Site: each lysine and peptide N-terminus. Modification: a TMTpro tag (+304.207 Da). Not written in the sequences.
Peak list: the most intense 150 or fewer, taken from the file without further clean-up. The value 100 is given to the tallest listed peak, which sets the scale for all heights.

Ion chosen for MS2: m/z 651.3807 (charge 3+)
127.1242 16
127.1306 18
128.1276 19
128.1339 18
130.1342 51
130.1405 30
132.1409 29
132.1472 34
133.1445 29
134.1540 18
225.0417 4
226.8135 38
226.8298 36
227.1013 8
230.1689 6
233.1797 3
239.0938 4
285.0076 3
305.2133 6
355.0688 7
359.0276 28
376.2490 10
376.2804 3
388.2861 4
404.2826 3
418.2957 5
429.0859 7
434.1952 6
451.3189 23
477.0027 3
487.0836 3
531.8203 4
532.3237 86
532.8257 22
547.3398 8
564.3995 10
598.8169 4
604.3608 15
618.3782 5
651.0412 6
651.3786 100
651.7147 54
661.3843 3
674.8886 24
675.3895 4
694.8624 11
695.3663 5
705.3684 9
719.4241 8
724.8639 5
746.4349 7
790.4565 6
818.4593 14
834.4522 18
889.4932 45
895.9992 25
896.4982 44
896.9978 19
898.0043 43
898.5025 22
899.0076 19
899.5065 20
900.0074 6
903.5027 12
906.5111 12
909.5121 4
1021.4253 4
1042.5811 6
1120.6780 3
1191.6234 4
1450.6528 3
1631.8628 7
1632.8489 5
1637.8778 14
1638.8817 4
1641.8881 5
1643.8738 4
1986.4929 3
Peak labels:
451.32,y(1) +K
564.40,y(2) +L
532.32,y(6)^2+
674.89,y(9)^2+ +GLD
376.25,b(1) +A
604.36,b(3) +LD
661.38,b(4) +G
889.49,b(6) +LD
694.86,b(10)^2+
790.46,y(4)-H2O
651.38,precursor^3+
305.21,whole tag
127.12,tag reporter
127.13,tag reporter
128.13,tag reporter
128.13,tag reporter
130.13,tag reporter
130.14,tag reporter
132.14,tag reporter
132.15,tag reporter
133.14,tag reporter
134.15,tag reporter
532.83,y(6)^2+ isotope
651.71,precursor^3+ isotope
675.39,y(9)^2+ isotope
695.37,b(10)^2+ isotope
Ranked matches: {"ALDGLDVREDLK": "99%"}
Modifications: only the fixed ones
Molecular formula: C73[13C]14H148N18[15N]4O27
Theoretical neutral mass: 1951.1235 Da
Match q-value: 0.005
Taxon: Bdellovibrio bacteriovorus
Neutral mass: 1951.120 Da

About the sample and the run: Species: Bdellovibrio bacteriovorus HD100. The sample: strain: HD100 and K-12 MG1655; material: cell pellet; genotype: wild type; medium: Ca/HEPES buffer. Digestion: trypsin. The spectra were recorded on Orbitrap Fusion Lumos.